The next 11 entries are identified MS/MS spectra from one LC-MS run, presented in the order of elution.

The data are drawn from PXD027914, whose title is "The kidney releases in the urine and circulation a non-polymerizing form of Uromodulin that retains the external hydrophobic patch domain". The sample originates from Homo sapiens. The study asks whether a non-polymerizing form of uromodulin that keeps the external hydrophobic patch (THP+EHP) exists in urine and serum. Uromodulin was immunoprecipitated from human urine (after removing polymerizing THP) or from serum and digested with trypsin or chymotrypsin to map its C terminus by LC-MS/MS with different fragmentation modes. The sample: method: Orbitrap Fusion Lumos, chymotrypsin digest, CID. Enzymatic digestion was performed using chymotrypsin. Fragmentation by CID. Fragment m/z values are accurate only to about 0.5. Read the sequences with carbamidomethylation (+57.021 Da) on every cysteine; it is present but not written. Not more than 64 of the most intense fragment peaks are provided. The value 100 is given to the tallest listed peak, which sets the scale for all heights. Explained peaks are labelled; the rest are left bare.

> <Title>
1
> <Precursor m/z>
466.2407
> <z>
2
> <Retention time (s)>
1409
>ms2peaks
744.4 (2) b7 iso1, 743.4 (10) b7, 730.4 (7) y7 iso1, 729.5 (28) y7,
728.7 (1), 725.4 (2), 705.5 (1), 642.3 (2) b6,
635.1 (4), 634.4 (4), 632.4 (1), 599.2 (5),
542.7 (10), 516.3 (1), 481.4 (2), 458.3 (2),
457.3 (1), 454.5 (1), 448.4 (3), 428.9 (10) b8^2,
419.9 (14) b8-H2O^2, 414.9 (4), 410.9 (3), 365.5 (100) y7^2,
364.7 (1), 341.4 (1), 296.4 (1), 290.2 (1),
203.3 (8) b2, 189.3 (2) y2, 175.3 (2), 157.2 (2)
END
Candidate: SDPDKVTIG
Assignment confidence: high
Other contenders: none in contention
Bond coverage: 4 of 8 | Protein: Inter-alpha-trypsin inhibitor heavy chain H4 (ITIH4, Q14624) | Organism: Homo sapiens | Peptide ends: one end was not made by the enzyme

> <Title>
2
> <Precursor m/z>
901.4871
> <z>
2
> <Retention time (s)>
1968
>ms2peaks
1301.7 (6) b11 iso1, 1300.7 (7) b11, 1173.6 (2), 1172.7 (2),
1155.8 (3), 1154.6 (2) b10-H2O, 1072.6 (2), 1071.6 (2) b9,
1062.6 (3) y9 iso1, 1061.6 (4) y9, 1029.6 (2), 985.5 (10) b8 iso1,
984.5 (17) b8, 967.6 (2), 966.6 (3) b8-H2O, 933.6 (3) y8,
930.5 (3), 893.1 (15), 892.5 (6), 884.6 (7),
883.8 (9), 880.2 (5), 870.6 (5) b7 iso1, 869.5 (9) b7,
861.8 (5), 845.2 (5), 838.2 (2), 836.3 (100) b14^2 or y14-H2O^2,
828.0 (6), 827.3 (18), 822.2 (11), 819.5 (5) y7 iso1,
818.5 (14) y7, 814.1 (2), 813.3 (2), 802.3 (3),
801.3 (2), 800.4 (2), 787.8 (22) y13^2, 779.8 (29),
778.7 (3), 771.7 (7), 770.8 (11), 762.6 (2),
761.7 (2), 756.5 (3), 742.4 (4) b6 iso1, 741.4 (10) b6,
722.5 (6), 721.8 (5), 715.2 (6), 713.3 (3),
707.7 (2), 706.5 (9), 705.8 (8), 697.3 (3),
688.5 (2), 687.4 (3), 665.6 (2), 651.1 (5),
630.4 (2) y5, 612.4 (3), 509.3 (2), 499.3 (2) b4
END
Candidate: LDRNLEKN(+0.98)STKQEIL
Assignment confidence: high
Other contenders: none in contention
Bond coverage: 8 of 14 | Protein: Prosaposin (PSAP, P07602) | Organism: Homo sapiens

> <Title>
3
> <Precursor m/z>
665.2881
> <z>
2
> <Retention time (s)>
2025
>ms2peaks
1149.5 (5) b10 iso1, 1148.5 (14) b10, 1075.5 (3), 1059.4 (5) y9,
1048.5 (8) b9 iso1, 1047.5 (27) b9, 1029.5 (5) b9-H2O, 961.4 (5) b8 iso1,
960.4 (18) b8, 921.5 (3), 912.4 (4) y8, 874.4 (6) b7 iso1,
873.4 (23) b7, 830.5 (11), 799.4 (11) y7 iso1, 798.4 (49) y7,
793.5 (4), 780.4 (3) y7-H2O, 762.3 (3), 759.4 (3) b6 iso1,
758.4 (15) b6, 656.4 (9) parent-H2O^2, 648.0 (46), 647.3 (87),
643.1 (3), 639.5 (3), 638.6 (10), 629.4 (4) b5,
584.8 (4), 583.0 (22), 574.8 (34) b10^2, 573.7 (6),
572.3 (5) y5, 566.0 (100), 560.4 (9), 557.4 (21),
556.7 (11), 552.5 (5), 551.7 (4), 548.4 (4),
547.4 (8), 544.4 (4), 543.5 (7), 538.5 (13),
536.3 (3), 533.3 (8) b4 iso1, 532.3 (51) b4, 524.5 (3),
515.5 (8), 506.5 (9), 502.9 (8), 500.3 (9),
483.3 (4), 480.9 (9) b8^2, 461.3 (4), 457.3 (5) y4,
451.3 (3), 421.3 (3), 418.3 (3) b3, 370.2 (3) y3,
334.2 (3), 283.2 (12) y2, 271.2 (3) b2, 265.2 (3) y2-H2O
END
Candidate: NRFNPEDSSTY
Assignment confidence: high
Other contenders: none in contention
Bond coverage: 9 of 10 | Peptide ends: one end was not made by the enzyme

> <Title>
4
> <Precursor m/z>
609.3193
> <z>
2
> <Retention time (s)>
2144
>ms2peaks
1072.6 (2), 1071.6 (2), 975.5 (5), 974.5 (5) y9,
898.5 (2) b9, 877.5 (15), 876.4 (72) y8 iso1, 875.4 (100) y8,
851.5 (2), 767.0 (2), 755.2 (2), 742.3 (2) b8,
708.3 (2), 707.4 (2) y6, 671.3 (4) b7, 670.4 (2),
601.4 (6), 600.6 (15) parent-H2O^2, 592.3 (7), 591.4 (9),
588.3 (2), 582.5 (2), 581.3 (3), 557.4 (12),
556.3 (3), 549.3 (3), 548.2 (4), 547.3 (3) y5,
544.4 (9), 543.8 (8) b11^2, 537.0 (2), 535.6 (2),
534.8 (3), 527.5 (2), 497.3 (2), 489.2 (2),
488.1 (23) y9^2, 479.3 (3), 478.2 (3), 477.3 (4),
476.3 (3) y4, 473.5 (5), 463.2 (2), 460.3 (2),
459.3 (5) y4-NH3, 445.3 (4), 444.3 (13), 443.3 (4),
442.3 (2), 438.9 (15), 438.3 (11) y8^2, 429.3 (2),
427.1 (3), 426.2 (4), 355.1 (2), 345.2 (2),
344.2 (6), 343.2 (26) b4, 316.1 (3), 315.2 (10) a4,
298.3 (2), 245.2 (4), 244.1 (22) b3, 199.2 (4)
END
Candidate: SGVVPACARSTL
Assignment confidence: high
Other contenders: none in contention
Bond coverage: 7 of 11 | Protein: Monocyte differentiation antigen CD14 (CD14, P08571) | Organism: Homo sapiens | Peptide ends: one end was not made by the enzyme

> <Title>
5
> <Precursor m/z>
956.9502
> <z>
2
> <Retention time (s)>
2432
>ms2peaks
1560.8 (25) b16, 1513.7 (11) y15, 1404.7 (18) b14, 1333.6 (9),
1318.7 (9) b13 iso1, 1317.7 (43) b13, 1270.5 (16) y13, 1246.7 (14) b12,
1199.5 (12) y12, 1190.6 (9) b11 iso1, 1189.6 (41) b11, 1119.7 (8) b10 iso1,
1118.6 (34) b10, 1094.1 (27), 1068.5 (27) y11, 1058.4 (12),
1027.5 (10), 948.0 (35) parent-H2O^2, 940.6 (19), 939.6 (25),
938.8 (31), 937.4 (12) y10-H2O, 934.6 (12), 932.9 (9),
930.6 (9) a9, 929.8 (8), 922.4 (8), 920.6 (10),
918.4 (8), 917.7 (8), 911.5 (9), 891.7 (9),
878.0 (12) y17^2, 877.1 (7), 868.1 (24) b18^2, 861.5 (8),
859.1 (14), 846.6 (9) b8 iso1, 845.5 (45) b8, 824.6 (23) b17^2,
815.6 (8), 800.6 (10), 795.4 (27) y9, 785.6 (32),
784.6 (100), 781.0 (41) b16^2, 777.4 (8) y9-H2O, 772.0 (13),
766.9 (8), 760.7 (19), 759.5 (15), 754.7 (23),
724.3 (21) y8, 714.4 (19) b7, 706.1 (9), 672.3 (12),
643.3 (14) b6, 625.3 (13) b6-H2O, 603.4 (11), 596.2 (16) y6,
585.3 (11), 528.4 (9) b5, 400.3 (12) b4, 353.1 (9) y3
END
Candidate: GTKIKDAMICAGASGVSSC
Assignment confidence: high
Other contenders: none in contention
Bond coverage: 14 of 18 | Protein: Chymotrypsinogen A (P00766) | Organism: Bos taurus | Peptide ends: one end was not made by the enzyme

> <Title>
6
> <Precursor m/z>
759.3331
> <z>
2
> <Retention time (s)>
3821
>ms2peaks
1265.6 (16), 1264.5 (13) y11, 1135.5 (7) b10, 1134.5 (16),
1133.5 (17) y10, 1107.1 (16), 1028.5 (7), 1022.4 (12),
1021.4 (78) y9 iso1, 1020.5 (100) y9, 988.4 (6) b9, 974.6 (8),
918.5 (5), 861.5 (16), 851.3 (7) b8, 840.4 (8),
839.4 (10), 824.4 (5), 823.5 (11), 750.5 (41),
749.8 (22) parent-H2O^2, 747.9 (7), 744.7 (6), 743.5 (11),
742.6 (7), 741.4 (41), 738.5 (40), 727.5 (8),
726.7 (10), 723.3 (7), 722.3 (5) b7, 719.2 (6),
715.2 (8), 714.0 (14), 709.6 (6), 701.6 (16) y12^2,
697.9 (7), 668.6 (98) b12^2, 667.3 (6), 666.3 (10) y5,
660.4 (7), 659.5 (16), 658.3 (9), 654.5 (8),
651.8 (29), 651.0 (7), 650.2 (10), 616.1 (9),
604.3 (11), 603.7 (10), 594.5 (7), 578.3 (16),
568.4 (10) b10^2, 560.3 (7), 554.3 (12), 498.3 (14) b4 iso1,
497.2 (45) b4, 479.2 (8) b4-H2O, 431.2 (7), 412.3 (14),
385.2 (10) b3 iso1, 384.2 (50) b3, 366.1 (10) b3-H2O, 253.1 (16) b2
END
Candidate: DHMLPGAEHFAEY picked at isotope +1
Assignment confidence: high
Other contenders: none in contention
Bond coverage: 9 of 12 | Protein: 3-mercaptopyruvate sulfurtransferase (MPST, P25325) | Organism: Homo sapiens

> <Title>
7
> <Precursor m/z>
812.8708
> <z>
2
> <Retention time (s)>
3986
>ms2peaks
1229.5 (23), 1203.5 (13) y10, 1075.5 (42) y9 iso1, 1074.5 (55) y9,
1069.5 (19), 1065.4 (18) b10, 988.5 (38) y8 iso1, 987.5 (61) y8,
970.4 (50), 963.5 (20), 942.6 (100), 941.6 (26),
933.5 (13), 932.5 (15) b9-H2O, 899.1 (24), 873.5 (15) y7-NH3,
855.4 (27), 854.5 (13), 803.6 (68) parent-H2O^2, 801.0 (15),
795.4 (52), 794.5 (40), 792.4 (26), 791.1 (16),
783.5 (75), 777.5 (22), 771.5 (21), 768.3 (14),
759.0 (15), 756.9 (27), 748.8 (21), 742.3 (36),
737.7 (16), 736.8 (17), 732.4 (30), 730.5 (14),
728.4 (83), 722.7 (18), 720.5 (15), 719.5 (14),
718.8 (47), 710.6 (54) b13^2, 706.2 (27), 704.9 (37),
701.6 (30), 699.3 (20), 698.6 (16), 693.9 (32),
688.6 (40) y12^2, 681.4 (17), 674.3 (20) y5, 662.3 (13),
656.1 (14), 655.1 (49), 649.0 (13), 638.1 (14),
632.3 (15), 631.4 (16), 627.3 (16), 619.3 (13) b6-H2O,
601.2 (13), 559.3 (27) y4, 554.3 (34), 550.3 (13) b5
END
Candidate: TFTAESPSEDPTRW picked at isotope +1
Assignment confidence: high
Other contenders: none in contention
Bond coverage: 7 of 13 | Protein: Coagulation factor XI (F11, P03951) | Organism: Homo sapiens

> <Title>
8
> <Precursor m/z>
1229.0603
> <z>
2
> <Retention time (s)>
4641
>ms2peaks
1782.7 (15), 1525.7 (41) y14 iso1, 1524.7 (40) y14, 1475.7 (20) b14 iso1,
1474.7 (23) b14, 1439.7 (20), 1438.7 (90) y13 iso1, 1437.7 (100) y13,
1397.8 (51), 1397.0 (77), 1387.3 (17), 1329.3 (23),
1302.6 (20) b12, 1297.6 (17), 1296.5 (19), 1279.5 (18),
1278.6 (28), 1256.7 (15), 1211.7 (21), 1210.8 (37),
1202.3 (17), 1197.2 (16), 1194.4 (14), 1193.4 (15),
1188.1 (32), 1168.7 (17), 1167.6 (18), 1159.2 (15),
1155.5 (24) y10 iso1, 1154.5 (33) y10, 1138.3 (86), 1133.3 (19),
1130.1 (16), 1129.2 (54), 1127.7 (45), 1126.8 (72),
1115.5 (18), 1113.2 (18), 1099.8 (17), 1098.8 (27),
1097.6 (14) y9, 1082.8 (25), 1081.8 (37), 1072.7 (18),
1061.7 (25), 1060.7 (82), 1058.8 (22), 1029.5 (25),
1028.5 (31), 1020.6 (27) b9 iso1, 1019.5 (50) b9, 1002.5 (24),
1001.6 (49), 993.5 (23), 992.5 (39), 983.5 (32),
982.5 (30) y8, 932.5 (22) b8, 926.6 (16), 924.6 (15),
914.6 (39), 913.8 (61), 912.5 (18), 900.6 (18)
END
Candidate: M(+15.99)LLATEEQSPGEGDGNCVTRIY picked at isotope +1
Assignment confidence: fairly high
Other contenders: none in contention
Bond coverage: 5 of 21 | Protein: Ceruloplasmin (CP, P00450) | Organism: Homo sapiens

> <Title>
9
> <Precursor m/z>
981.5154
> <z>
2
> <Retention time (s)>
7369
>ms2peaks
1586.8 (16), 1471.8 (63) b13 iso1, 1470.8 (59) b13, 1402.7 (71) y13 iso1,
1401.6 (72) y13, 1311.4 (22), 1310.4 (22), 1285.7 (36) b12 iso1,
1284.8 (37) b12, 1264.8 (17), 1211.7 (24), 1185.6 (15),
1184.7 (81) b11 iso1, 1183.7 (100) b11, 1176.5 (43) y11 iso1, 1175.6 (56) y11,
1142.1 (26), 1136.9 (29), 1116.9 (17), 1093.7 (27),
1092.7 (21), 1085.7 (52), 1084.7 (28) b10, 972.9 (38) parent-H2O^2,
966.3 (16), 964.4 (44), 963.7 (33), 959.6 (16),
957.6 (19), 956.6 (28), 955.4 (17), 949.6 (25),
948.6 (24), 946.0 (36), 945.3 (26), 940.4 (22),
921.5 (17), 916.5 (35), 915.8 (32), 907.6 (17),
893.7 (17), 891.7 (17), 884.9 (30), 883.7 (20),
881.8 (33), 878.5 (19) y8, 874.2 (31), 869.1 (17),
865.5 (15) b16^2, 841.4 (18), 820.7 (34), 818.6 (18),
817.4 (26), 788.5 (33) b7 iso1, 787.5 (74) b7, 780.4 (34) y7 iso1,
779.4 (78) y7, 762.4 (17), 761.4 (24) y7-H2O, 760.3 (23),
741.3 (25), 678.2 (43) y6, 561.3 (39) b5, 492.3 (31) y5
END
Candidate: VKGYLPEPVTVTWN(+0.98)SGTL
Assignment confidence: fairly high
Other contenders: none in contention
Bond coverage: 7 of 17

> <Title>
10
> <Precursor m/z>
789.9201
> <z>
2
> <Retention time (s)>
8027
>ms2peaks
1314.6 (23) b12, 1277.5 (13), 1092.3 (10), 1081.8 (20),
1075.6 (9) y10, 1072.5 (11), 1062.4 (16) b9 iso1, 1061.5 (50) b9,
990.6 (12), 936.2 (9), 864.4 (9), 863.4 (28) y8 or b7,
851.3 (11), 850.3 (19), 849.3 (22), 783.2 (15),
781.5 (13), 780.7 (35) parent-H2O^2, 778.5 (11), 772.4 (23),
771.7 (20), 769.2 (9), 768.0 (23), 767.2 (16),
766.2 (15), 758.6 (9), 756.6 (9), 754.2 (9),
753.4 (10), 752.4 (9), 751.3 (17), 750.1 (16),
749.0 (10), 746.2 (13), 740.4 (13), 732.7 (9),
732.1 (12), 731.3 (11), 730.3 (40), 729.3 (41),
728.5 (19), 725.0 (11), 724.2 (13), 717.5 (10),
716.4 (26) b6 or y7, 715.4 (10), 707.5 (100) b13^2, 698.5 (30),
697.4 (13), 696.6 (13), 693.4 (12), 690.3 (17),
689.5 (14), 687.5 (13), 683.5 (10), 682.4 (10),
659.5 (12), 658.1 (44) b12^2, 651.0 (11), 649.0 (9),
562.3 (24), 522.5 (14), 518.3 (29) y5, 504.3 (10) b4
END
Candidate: IRSFPDFPTPGVVF
Assignment confidence: fairly high
Other contenders: none in contention
Bond coverage: 4 of 13 | Protein: Adenine phosphoribosyltransferase (APRT, P07741) | Organism: Homo sapiens | Peptide ends: one end was not made by the enzyme

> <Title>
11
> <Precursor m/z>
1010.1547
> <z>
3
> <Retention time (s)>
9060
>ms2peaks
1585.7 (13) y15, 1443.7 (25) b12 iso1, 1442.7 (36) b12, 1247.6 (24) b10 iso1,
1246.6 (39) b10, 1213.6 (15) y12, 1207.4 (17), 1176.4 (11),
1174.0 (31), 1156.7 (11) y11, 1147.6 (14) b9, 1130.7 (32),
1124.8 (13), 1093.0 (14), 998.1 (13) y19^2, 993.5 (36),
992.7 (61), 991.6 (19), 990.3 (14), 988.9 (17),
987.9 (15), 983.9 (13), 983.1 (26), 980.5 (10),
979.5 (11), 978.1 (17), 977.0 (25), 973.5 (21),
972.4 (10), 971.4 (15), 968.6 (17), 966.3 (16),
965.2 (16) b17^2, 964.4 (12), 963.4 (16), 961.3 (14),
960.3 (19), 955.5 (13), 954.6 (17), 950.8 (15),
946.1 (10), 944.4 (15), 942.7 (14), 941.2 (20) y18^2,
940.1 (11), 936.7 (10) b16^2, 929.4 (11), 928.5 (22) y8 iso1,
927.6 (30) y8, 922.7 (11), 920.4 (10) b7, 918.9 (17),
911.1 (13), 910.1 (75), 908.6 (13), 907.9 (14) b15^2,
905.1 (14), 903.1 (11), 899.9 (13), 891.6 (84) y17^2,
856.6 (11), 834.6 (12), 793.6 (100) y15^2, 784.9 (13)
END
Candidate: LDENYERINVPVPQFGGGDPADIIHDF picked at isotope +1
Assignment confidence: fairly high
Other contenders: none in contention
Bond coverage: 9 of 26 | Protein: Integral membrane protein 2C (ITM2C, Q9NQX7) | Organism: Homo sapiens